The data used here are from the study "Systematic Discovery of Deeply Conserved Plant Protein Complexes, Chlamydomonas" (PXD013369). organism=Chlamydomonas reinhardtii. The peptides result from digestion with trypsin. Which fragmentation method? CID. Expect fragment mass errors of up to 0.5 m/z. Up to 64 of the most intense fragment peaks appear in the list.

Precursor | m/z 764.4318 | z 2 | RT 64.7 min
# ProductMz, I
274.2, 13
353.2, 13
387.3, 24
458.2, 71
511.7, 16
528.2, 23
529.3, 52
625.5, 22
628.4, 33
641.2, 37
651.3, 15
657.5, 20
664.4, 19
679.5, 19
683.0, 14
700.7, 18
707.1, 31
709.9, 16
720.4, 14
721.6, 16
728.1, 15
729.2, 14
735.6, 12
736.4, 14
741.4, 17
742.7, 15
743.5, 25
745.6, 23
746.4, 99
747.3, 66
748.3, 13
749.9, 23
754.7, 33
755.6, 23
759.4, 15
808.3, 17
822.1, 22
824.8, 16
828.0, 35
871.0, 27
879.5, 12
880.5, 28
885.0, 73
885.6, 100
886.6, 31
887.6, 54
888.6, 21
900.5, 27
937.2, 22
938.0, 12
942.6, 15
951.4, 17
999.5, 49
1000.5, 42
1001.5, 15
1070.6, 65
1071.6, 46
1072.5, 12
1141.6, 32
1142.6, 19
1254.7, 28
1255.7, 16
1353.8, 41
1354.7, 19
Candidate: DVLEAIQMVAALVR (99%)
PTMs: none
Calculated mass: 1526.8490 Da
Error: -0.0 ppm
Bonds covered: 11 of 13
Neutral mass: 1526.849 Da
Residues the ladder does not order: L3-A5
Ion assignments:
* 274.2 = y2
* 387.3 = y3
* 458.2 = y4
* 528.2 = b5
* 529.3 = y5
* 628.4 = y6
* 641.2 = b6
* 657.5 = y12²⁺
* 707.1 = y13²⁺
* 741.4 = a7 or y7-H2O
* 759.4 = y7
* 887.6 = y8
* 888.6 = y8 13C
* 900.5 = b8
* 999.5 = b9
* 1070.6 = b10
* 1141.6 = b11
* 1142.6 = b11 13C
* 1254.7 = b12
* 1255.7 = b12 13C
* 1353.8 = b13
* 1354.7 = b13 13C